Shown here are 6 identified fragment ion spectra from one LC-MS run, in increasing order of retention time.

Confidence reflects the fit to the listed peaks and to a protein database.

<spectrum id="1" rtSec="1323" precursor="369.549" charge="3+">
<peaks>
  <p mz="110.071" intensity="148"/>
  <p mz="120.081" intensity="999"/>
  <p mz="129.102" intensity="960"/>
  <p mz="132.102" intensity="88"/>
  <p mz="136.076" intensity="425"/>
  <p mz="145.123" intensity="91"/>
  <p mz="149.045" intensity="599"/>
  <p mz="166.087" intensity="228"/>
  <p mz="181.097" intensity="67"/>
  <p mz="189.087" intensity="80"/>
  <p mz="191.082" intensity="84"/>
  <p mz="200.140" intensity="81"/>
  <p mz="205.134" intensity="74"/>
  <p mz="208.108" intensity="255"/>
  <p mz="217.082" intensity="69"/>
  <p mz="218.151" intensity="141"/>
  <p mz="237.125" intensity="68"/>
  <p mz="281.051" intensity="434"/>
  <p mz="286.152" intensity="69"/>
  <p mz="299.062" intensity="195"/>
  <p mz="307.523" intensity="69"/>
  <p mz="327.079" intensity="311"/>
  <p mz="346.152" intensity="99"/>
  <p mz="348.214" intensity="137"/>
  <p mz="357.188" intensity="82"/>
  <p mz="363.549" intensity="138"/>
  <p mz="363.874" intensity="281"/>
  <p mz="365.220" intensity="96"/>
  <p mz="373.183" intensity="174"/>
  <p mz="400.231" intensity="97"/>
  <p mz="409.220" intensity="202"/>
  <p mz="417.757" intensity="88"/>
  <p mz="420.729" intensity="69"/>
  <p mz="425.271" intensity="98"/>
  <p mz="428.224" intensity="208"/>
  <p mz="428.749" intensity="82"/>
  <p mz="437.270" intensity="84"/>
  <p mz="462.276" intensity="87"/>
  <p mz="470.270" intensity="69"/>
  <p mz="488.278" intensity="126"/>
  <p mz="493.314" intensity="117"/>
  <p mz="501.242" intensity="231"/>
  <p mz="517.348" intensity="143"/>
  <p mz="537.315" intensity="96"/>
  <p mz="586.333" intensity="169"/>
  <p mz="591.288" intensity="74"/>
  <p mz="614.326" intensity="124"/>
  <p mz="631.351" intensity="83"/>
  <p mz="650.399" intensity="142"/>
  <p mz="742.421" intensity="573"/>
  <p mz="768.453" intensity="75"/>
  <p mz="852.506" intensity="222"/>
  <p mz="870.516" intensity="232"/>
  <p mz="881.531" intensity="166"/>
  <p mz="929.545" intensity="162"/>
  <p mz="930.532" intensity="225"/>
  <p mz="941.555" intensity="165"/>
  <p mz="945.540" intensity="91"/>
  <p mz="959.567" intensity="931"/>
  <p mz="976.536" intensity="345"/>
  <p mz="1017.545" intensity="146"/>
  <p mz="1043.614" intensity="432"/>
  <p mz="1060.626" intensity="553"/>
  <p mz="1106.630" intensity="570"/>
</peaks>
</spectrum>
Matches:
  SERQIKKAF (99%)
Mods: none | Calculated mass: 1105.6244 Da | Cleavages seen: 7 of 8 | Organism: Homo sapiens
Ions assigned:
120.08: imm F
166.09: y1
189.09: a2
217.08: b2
237.13: y2
363.55: prec-H2O+++
363.87: prec-NH3+++
365.22: y3
373.18: b3
437.27: y7-NH3++
462.28: b8-H2O++
493.31: y4
501.24: b4
586.33: a5
614.33: b5
742.42: b6
852.51: b7-H2O
870.52: b7
941.56: b8
1106.63: prec

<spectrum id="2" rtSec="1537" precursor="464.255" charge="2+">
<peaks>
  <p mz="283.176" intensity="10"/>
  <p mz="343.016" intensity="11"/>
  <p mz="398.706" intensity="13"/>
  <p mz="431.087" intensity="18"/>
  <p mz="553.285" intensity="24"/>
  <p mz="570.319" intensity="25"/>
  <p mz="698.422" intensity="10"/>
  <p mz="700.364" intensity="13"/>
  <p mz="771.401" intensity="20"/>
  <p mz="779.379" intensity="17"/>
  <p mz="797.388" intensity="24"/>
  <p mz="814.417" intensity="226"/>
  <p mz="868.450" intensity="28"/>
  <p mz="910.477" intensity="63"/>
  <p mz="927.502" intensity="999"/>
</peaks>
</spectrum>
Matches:
  RAGERPEL (90%)
Mods: none | Calculated mass: 926.4934 Da | Cleavages seen: 4 of 7 | Organism: Homo sapiens
Ions assigned:
398.71: b7++
553.29: b5-NH3
570.32: b5
700.36: y6
771.40: y7
779.38: b7-NH3
927.50: prec

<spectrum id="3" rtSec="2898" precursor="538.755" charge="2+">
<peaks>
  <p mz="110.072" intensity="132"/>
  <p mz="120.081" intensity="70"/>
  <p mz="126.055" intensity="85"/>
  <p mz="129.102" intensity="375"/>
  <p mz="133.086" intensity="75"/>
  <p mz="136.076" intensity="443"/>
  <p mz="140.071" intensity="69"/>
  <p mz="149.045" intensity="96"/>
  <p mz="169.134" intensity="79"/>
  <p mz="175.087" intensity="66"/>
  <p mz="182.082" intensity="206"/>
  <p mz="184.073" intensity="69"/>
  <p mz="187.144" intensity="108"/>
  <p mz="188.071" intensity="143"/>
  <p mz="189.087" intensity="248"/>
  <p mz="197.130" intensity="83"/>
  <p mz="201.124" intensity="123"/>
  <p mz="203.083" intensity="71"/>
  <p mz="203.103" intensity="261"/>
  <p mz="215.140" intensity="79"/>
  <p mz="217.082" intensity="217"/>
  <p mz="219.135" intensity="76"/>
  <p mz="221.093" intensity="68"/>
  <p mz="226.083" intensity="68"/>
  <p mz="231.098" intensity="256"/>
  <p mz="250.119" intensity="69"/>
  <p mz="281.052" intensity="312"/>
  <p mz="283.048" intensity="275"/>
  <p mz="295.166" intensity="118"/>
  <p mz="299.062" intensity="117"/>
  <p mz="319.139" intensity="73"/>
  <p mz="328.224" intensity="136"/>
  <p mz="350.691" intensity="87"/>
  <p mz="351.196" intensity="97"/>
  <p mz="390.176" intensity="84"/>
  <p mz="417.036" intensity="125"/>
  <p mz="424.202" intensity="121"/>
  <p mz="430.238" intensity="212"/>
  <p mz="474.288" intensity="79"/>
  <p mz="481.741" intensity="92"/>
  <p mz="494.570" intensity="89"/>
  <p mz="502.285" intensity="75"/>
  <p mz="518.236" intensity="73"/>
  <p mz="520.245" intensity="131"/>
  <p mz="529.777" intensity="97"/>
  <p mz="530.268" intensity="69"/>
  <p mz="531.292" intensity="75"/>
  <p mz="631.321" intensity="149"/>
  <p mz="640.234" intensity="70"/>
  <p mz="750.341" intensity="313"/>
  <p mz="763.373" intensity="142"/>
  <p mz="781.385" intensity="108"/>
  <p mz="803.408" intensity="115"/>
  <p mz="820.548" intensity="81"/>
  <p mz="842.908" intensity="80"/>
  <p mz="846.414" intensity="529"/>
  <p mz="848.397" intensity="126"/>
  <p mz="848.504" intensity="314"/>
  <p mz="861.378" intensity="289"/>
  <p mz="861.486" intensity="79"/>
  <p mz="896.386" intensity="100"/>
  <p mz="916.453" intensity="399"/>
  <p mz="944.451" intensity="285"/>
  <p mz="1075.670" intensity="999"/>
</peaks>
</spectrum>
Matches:
  TESQLQSHF (98%)
Mods: none | Calculated mass: 1075.4934 Da | Cleavages seen: 4 of 8 | Organism: Homo sapiens
Ions assigned:
110.07: imm H
120.08: imm F
203.10: a2
231.10: b2
390.18: y3
518.24: y4
631.32: y5
846.41: y7

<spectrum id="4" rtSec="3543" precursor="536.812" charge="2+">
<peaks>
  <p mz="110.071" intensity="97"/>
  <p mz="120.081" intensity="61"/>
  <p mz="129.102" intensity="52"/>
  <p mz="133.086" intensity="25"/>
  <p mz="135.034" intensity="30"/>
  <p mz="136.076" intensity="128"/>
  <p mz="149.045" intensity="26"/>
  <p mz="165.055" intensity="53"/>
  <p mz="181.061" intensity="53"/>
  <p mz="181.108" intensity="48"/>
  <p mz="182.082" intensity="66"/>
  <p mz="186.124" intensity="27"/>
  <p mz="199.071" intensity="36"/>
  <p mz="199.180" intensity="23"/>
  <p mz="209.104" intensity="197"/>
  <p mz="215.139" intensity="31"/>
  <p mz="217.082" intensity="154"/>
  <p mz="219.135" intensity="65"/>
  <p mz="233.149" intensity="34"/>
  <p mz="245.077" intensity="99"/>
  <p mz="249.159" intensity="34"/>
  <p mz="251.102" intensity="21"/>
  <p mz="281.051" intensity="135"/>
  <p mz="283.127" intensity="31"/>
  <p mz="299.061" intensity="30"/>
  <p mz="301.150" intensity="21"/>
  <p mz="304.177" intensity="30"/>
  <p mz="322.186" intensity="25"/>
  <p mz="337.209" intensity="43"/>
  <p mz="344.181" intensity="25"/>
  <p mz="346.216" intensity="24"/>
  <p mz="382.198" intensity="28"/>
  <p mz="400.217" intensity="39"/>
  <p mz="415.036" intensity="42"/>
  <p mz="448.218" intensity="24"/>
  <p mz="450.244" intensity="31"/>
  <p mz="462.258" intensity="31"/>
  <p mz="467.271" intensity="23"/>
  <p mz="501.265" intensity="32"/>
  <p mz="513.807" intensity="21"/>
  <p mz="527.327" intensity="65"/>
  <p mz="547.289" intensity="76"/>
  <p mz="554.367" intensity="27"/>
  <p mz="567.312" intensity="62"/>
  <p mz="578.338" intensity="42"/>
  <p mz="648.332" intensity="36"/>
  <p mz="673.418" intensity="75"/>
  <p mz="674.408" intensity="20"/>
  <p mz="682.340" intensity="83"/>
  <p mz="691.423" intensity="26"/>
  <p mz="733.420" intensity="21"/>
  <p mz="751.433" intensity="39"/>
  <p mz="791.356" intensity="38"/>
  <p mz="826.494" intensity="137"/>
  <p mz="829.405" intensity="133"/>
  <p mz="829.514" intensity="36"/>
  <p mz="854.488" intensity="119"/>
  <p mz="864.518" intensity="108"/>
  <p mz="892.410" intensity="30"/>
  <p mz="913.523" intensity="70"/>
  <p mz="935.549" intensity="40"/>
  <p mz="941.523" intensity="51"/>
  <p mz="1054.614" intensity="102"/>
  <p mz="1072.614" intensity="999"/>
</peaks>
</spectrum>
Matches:
  HAIQKLYSL (99%)
Mods: none | Calculated mass: 1071.6077 Da | Cleavages seen: 8 of 8 | Organism: Homo sapiens
Ions assigned:
110.07: imm H
136.08: imm Y
181.11: a2
209.10: b2
219.14: y2
304.18: b3-H2O
322.19: b3
337.21: b6-H2O++
346.22: b6++
382.20: y3
450.24: b4
462.26: b8-H2O++
578.34: b5
673.42: b6-H2O
674.41: b6-NH3
691.42: b6
733.42: y6-H2O
751.43: y6
826.49: a7
854.49: b7
864.52: y7
913.52: a8
935.55: y8
941.52: b8
1072.61: prec
Looks chimeric with: DEFDGKVTY (2+, m/z 537.24): y1 182.08, b2 245.08, y2 283.13, y5 567.31, y6 682.34, b7 791.36, y7 829.41

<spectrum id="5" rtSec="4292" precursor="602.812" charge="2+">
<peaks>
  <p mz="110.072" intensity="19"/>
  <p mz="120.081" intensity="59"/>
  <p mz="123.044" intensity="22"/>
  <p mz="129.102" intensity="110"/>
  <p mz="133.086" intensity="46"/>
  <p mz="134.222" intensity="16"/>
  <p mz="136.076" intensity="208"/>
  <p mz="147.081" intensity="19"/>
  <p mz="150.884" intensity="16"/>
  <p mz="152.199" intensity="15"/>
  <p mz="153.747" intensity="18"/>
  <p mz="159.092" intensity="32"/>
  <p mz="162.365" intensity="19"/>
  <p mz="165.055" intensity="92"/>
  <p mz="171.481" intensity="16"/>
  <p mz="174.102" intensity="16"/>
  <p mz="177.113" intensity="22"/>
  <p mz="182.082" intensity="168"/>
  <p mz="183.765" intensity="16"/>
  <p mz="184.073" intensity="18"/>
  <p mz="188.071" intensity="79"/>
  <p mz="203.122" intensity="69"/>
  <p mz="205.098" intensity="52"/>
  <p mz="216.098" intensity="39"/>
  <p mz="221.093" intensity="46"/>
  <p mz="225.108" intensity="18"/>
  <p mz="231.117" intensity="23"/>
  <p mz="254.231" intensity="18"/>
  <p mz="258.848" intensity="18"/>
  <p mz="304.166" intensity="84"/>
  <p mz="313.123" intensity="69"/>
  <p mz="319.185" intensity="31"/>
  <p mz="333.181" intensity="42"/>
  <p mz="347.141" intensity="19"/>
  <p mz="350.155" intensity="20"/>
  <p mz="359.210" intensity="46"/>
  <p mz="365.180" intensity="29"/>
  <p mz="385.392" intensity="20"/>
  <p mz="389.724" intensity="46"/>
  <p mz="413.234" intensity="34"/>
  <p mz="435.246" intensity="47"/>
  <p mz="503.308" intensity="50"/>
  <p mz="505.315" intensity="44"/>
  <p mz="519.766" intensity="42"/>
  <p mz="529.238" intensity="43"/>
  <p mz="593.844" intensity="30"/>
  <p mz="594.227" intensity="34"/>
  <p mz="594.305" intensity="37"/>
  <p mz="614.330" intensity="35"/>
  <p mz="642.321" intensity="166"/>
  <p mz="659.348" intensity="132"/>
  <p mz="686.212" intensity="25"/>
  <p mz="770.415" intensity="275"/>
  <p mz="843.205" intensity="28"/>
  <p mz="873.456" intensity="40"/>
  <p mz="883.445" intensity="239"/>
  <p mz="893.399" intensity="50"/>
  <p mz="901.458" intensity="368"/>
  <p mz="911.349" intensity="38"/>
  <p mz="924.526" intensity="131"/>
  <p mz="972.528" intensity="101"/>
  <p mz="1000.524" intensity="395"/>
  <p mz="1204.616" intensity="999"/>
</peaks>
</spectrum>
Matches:
  REENLKMVW (99%)
Mods: none | Calculated mass: 1203.6070 Da | Cleavages seen: 5 of 8 | Organism: Homo sapiens
Ions assigned:
159.09: imm W
205.10: y1
304.17: y2
359.21: int(KMV)
529.24: b4
594.31: prec-NH3++
614.33: a5
642.32: b5
770.42: b6
883.45: b7-H2O
901.46: b7
972.53: a8
1000.52: b8
1204.62: prec

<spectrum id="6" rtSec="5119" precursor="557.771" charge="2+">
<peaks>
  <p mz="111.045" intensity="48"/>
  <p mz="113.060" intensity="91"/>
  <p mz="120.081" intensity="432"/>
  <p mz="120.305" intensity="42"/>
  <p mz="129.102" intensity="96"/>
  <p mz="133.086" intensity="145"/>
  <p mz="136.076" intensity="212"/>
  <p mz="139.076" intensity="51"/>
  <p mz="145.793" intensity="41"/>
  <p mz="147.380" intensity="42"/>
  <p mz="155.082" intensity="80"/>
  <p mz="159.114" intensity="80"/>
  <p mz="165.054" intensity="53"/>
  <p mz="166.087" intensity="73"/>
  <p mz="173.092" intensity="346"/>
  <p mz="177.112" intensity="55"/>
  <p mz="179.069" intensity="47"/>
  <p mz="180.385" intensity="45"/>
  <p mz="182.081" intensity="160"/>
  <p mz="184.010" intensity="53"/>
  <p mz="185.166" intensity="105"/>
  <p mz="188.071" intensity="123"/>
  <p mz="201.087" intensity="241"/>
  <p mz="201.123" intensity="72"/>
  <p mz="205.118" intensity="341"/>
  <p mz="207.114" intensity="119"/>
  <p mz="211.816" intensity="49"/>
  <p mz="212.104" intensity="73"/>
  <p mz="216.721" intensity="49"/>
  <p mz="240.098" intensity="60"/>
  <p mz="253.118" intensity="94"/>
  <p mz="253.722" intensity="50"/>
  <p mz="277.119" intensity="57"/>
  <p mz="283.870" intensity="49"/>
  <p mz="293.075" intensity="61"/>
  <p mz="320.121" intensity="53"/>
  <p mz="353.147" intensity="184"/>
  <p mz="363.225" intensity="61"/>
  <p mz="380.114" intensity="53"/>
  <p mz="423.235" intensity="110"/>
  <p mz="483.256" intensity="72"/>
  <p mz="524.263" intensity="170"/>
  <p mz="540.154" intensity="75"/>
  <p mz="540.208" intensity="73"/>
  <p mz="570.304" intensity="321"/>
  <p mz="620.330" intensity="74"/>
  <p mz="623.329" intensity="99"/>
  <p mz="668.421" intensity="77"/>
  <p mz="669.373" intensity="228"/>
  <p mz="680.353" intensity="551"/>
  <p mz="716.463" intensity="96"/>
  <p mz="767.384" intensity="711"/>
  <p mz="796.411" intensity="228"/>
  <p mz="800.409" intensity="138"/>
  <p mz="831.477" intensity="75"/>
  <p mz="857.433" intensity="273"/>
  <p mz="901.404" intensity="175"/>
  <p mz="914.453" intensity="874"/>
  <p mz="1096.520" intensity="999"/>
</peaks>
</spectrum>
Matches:
  AEFSGVWRY (99%)
Mods: none | Calculated mass: 1113.5243 Da | Cleavages seen: 6 of 8 | Organism: Homo sapiens
Ions assigned:
120.08: imm F
136.08: imm Y
173.09: a2
182.08: y1
201.09: b2
524.26: y3
623.33: y4
680.35: y5
767.38: y6
914.45: y7

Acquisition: Taxonomy: Homo sapiens. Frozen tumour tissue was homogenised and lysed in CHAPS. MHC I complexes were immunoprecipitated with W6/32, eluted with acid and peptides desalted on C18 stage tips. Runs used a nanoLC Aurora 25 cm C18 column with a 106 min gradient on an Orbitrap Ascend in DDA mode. Recorded for this sample: material: primary tumor tissue (colon); clinical group: colorectal signet ring cell carcinoma; extract: HLA class I peptides (W6/32 immunoprecipitation). There was no protease digestion in this experiment. Run on Orbitrap Ascend.